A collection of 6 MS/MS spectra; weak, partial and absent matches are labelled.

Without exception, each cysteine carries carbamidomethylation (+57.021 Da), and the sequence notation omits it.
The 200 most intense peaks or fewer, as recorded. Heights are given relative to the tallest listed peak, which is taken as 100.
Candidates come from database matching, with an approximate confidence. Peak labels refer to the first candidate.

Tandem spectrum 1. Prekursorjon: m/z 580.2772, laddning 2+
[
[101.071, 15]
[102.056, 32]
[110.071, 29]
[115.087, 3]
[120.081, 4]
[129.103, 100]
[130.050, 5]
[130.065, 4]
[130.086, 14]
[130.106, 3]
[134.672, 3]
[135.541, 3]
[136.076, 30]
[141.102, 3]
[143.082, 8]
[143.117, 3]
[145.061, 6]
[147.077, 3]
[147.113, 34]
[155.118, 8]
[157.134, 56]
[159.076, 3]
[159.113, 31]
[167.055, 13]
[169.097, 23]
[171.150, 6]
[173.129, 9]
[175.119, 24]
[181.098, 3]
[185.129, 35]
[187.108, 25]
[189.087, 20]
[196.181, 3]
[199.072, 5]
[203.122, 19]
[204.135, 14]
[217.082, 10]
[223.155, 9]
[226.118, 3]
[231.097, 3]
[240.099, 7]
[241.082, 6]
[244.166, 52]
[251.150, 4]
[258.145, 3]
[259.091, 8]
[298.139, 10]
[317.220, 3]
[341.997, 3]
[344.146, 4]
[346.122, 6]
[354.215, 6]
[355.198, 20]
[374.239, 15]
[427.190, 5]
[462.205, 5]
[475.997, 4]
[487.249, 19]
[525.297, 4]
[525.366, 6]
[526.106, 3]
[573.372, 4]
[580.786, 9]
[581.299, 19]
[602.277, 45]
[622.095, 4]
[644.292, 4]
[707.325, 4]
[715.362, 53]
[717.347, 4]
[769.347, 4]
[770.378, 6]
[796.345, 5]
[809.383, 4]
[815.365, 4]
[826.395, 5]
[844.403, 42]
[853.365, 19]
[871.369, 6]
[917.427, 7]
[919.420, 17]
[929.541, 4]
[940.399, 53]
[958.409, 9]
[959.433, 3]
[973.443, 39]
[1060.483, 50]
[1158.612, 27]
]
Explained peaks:
y1 147.113
y2 244.166
y4 487.249
y5 602.277
y6 715.362
y7 844.403
y8 973.443
y9 1060.483
b2 187.108
y1-H2O 129.103
y1-NH3 130.086
y3-H2O 354.215
y3-NH3 355.198
y7-H2O 826.395
b2-H2O 169.097
b3-H2O 298.139
b4-H2O 427.190
a2 159.113
int LDD 344.146
int SEE 346.122
Imm-Q 101.071
Imm-E 102.056
Rank 1: VSEELDDQPK
Confidence: firm, 99%
Calculated monoisotopic mass: 1158.5404 Da | Precursor mass error: -0.5 ppm | Protein: Variant surface glycoprotein MITAT 1.2 (P26332)

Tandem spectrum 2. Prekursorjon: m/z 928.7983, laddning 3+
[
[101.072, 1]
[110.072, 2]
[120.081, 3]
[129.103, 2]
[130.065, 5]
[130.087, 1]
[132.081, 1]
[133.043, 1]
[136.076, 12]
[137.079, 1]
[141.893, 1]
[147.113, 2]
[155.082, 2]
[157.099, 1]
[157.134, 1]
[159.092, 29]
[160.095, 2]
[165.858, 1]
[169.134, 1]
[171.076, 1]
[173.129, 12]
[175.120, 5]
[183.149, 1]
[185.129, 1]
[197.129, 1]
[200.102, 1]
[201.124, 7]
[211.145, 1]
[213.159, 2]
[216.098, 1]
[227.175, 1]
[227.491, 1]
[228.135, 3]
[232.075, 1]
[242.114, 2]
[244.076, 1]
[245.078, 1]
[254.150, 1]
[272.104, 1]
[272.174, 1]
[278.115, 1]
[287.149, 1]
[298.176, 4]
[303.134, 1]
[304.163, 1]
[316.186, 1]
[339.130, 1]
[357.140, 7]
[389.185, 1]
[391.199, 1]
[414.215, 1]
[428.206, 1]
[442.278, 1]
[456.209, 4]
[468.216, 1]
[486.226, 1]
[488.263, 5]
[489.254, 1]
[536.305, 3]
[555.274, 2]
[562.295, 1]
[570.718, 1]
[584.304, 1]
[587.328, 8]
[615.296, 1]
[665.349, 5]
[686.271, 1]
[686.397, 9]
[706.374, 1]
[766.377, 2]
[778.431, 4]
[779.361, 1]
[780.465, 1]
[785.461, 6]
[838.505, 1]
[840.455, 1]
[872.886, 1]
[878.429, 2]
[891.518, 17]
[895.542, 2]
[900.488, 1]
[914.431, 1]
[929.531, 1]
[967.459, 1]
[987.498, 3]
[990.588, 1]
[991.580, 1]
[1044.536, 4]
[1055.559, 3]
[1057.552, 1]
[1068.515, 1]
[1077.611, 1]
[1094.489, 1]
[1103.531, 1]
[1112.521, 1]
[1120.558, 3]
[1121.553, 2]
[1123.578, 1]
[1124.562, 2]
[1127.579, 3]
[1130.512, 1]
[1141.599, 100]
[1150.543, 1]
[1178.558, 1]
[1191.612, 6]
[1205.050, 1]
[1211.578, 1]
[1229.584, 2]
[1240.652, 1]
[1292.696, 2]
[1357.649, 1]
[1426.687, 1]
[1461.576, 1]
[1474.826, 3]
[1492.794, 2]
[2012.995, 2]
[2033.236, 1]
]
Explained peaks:
y1 175.120
y4 488.263
y5 587.328
y6 686.397
y7 785.461
y8 900.488
y10 1044.536
y11 1141.599
y12 1240.652
b3 316.186
b6 706.374
b8 967.459
b9 1130.512
b10 1229.584
b11 1357.649
y11-H2O 1123.578
y11-NH3 1124.562
y11-H2O++ 562.295
b3-H2O 298.176
b9-H2O 1112.521
b10-H2O 1211.578
int PG 155.082
int VP-CO 169.134
int VP 197.129
int AQ 200.102
int LL 227.175
int LN 228.135
int PGS 242.114
int VPG 254.150
int NY 278.115
int PGSD 357.140
int LNY 391.199
int VQW 414.215
int PGSDV 456.209
Imm-Q 101.072
Imm-C(cam) 133.043
Imm-Y 136.076
Imm-W 159.092
Imm-Y M+1 137.079
Imm-W M+1 160.095
Rank 1: TTLLNYCTYVQWVPGSDVVVAQNR via the M+1 peak
Confidence: good, 90%
Calculated monoisotopic mass: 2782.3749 Da | Protein: IFT80/172/WDR35 TPR domain-containing protein (Tb10.70.6920, Q38CC3)

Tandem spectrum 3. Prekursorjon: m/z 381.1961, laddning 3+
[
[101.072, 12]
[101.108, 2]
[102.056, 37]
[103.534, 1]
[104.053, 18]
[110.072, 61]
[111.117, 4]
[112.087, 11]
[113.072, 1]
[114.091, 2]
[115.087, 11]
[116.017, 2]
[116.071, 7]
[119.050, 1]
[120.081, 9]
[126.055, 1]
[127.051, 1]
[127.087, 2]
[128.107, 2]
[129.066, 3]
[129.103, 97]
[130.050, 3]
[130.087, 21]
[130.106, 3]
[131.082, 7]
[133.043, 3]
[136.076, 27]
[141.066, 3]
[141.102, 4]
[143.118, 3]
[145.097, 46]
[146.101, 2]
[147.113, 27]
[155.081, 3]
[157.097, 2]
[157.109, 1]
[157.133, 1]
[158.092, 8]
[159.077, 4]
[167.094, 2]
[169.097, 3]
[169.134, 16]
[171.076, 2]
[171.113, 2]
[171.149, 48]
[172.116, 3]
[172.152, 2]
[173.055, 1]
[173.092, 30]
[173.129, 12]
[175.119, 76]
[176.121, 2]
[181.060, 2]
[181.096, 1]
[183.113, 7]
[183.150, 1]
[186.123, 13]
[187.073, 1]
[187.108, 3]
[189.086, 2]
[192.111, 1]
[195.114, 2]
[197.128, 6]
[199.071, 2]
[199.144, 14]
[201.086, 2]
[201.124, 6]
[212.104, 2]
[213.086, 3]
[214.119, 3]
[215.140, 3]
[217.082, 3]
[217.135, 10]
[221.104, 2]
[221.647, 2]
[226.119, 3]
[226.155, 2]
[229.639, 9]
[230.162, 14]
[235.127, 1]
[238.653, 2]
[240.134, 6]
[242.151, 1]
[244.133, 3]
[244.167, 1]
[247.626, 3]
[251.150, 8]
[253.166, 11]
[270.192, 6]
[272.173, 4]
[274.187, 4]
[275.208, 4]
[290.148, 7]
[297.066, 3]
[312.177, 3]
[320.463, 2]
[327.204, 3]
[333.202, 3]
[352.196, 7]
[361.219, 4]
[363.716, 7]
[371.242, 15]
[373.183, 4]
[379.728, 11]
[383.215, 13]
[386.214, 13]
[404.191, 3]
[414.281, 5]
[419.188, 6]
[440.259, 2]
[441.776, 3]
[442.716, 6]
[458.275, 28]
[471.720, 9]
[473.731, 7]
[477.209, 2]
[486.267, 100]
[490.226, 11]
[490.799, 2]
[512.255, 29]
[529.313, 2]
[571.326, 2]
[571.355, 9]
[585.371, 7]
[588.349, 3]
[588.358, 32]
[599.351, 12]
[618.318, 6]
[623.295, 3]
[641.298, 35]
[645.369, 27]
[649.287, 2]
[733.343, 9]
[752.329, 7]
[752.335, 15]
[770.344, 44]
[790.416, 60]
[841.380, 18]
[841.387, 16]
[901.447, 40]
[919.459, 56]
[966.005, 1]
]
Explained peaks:
y1 175.119
y2 312.177
y3 383.215
y3++ 192.111
y4 512.255
y5 641.298
y6 770.344
y7 841.380
y8++ 471.720
b2 199.144
y1-H2O 157.109
y1-NH3 158.092
y4-H2O++ 247.626
y5-H2O 623.295
y6-H2O 752.335
a2 171.149
Imm-E 102.056
Imm-H 110.072
Imm-R-NH3 112.087
a2 M+1 172.152
y1 M+1 176.121
Rank 1: VVTAEEEAHR via the M+1 peak
Confidence: good, 90%
Calculated monoisotopic mass: 1139.5571 Da | Protein: U2A'/phosphoprotein 32 family A C-terminal domain-containing protein (Tb11.02.2850, Q385P9)

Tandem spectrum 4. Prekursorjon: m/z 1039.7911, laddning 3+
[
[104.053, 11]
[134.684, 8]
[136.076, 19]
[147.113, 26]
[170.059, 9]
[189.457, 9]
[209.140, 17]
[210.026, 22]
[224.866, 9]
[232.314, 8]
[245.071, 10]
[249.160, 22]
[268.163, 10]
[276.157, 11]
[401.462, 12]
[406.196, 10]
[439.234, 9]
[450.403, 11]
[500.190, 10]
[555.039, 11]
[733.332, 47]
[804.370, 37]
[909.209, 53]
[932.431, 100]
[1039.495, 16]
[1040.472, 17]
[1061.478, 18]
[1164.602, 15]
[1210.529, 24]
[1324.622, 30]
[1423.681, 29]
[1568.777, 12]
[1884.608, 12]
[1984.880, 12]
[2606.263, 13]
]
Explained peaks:
y1 147.113
y2 276.157
y7 733.332
y8 804.370
y10 932.431
y11 1061.478
b3 406.196
a2 249.160
Imm-Y 136.076
Rank 1: YIEIGGEDYGISANADEDAAEGAAGDVADEK via the M+2 peak
Confidence: tentative, 60%

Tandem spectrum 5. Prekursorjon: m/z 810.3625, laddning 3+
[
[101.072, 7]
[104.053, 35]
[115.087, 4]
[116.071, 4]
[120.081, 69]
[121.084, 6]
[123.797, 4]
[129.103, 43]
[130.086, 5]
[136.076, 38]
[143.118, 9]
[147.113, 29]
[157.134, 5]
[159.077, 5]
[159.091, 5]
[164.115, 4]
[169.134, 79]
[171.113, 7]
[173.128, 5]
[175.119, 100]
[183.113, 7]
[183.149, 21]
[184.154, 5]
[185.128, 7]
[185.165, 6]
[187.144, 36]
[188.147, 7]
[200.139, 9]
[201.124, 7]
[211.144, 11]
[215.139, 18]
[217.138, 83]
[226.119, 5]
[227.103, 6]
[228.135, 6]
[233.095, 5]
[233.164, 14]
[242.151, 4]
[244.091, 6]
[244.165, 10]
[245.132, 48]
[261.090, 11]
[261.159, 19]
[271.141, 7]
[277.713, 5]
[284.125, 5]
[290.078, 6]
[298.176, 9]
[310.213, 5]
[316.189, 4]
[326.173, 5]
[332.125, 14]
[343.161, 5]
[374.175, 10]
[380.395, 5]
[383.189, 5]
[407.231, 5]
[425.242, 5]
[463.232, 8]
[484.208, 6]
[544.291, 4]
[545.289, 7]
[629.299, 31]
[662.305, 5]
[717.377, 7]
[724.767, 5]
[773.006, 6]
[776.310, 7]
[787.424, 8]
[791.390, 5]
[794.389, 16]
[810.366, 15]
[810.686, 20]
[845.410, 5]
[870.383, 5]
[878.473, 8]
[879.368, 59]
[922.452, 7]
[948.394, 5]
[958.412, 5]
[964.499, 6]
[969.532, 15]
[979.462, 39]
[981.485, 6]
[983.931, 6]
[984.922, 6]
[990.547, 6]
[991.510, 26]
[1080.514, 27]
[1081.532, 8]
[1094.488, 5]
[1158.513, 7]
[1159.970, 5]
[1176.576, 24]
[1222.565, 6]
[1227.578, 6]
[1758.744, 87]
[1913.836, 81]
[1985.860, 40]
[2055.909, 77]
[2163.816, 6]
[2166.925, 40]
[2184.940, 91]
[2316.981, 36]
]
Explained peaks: -
Rank 1: no confident match

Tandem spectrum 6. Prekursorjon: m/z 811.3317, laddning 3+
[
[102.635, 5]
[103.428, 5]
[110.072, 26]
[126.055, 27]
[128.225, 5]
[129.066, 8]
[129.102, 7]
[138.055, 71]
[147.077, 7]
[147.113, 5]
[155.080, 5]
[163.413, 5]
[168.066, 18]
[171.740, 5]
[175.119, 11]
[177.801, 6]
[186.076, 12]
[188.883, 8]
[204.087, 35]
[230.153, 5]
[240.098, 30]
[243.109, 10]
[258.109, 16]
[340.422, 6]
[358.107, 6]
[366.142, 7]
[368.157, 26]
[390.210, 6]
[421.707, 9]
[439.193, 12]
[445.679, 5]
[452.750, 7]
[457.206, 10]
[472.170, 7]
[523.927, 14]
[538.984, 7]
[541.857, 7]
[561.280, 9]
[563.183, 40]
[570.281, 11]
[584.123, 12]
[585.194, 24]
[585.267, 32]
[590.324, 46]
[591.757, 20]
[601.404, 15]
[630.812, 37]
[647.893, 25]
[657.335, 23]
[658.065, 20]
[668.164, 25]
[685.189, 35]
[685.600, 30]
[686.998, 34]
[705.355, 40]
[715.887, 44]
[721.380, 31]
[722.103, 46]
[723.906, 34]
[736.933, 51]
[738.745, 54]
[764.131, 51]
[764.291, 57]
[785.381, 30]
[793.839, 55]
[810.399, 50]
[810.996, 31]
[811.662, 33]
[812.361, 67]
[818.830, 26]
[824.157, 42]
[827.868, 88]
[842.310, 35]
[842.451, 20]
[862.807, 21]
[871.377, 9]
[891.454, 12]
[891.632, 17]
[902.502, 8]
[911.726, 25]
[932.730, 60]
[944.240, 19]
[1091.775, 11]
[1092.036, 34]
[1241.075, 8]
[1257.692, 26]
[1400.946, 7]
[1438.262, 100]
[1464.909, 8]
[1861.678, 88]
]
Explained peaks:
y1 175.119
y3 390.210
y5 590.324
y6 705.355
y7++ 421.707
y13++ 862.807
y14 1861.678
b2 258.109
b4 457.206
b5 570.281
b2-H2O 240.098
b3-H2O 368.157
b4-H2O 439.193
p+++ 810.996
Imm-H 110.072
Rank 1: EQQALHNCCCQCHDSLSQR via the M+1 peak
Confidence: firm, 99%
Calculated monoisotopic mass: 2429.9682 Da | Protein: Uncharacterized protein (Tb10.61.2210, Q388F2)

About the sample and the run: The specimen is from Trypanosoma brucei. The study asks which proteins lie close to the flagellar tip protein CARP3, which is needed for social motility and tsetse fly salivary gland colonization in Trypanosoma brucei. BioID streptavidin enrichment; short SDS-PAGE single band, reduction, alkylation, in-gel trypsin digest; nanoLC C18 108 min gradient on Q Exactive, positive mode, top-12 data-dependent HCD. enzyme=trypsin. Measurements were performed with Q Exactive as the instrument. The software merged each recognised isotope cluster into one peak at charge 1.